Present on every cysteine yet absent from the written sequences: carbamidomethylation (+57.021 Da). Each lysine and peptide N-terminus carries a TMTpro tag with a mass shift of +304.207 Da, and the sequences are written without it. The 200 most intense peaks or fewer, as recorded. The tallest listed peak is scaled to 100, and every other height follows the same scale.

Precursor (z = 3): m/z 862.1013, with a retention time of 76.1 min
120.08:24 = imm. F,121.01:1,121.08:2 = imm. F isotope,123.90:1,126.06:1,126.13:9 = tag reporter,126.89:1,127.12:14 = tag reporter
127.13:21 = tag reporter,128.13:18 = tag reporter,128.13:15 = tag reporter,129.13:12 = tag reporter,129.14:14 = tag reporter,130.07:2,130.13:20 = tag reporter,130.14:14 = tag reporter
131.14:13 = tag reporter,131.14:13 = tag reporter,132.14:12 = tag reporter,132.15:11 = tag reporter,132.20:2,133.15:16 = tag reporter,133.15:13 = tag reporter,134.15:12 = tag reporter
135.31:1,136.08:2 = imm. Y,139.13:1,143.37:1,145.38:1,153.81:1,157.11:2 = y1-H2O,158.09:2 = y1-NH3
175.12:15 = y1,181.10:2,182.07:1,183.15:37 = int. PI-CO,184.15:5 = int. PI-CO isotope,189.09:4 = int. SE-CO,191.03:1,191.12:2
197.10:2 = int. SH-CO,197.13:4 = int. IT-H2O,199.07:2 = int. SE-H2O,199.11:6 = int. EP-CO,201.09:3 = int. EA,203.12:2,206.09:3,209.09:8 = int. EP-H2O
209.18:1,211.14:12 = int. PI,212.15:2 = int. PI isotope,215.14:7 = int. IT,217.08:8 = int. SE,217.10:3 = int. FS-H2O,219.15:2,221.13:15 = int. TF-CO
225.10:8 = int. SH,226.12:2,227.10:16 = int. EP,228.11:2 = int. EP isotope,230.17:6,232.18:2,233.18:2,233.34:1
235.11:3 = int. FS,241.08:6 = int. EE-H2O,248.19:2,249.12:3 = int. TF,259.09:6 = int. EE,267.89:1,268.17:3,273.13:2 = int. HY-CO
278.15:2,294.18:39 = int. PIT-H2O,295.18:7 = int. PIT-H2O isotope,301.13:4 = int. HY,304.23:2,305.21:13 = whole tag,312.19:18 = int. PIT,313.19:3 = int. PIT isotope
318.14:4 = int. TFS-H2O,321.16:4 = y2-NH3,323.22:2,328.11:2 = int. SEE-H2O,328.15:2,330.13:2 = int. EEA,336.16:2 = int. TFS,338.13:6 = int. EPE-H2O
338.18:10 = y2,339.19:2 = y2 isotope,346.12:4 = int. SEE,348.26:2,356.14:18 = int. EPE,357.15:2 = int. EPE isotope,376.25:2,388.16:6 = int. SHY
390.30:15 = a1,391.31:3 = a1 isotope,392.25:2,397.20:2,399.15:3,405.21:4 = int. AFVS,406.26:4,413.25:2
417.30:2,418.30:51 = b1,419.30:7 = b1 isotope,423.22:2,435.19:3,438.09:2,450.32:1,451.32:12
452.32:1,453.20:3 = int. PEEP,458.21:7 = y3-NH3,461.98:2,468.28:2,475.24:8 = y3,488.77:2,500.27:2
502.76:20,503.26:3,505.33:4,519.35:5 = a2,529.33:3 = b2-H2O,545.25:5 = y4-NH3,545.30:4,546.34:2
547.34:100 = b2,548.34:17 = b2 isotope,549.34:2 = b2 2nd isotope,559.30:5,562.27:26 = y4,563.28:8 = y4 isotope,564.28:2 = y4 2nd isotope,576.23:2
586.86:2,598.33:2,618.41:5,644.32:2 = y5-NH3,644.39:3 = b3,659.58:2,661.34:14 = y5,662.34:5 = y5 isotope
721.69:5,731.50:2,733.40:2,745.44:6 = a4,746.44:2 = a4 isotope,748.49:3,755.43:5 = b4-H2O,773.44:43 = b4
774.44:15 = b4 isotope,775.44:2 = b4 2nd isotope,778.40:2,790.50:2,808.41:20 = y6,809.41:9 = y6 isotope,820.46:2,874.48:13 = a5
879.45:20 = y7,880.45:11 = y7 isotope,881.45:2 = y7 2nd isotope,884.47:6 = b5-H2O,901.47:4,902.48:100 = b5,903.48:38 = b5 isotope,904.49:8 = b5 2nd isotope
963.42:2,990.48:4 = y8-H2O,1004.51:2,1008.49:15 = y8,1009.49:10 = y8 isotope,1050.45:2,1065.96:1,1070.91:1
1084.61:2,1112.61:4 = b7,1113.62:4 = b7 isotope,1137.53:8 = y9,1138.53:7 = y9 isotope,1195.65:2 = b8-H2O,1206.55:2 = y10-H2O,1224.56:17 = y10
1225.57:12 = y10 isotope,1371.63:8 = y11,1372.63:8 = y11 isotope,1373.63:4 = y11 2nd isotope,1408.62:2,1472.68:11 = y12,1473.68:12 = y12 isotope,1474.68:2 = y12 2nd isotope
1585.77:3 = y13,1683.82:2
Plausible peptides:
1. IEPEEPITFSEEAFVSHYR | 0.99
Error: +0.1 ppm
Matched intensity: 87%
Cleavages seen: 18 of 18
Protein's organism: Rattus norvegicus
Observed mass: 2583.282 Da
Residues the ladder does not order: none

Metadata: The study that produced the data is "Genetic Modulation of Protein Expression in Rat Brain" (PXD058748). The sample material stems from Rattus norvegicus. Sample details: material: whole brain. The peptides result from digestion with trypsin. Acquisition: HCD on Orbitrap Fusion.